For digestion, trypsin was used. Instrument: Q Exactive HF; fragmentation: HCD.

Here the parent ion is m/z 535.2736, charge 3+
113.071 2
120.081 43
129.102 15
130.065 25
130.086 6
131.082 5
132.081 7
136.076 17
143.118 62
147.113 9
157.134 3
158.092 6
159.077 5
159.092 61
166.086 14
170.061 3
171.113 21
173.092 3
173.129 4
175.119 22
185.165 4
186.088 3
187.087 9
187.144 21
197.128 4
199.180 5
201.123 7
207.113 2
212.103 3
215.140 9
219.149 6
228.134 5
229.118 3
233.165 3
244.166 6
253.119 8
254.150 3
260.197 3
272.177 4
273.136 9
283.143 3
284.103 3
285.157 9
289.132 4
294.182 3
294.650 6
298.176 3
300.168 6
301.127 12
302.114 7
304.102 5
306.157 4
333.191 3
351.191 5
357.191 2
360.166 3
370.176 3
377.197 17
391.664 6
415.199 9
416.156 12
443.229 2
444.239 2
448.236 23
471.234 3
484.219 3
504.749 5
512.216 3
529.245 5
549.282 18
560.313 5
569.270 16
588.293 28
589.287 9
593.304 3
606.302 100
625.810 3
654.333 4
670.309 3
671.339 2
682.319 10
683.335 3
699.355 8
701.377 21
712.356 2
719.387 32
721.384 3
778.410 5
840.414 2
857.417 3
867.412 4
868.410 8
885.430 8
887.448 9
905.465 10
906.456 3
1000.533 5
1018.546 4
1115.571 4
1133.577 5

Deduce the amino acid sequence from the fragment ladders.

The uncharged mass of the precursor at m/z 535.2736 (3+) is 1602.799 Da.

From a start of water plus a proton (19.018), the y ions read from the C-terminal end:
y1 175.119: +156.101 = R
y2 306.157: +131.038 = M
y3 377.197: +71.040 = A
y4 448.236: +71.039 = A
y5 549.282: +101.046 = T
y6 606.302: +57.020 = G
y7 719.387: +113.085 = L/I
y8 905.465: +186.078 = W
y9 1018.546: +113.081 = L/I
y10 1133.577: +115.031 = D
From the end of the y ladder to the whole peptide (MH+): 470.23 = a gap that this step does not resolve

b ions in order from the N-terminus, measured from a proton (1.007):
b2 171.113: +170.106 = a mass that would fit A + V, or G + L/I
b3 285.157: +114.044 = N
b4 471.234: +186.077 = W
b 885.430: +414.196 = a gap that this step does not resolve

Putting the steps together: <170.106>NWDLWLGTAAMR. This is not a full sequence. L = Leu or Ile.

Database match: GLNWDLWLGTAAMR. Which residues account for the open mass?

170.106 = GL (calculated 170.106)
Calculated mass 1602.798 Da; observed 1602.799 Da.

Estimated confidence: near certain
Annotation: 175.119 (y1 +R), 306.157 (y2 +M), 377.197 (y3 +A), 448.236 (y4 +A), 549.282 (y5 +T), 606.302 (y6 +G), 719.387 (y7 +L), 905.465 (y8 +W), 1018.546 (y9 +L), 1133.577 (y10 +D), 171.113 (b2 +GL), 285.157 (b3 +N), 471.234 (b4 +W), 885.430 (b7 +DLW), 158.092 (y1-NH3), 289.132 (y2-NH3), 360.166 (y3-NH3), 588.293 (y6-H2O), 294.650 (y6-H2O++), 701.377 (y7-H2O), 351.191 (y7-H2O++), 887.448 (y8-H2O), 1000.533 (y9-H2O), 1115.571 (y10-H2O), 682.319 (b6-NH3), 867.412 (b7-H2O), 143.118 (a2), 131.082 (int. GT-CO), 159.077 (int. GT), 173.092 (int. TA), 201.123 (int. DL-CO), 228.134 (int. LN), 229.118 (int. DL), 302.114 (int. WD), 357.191 (int. WLG), 415.199 (int. WDL), 416.156 (int. NWD), 159.092 (imm. W)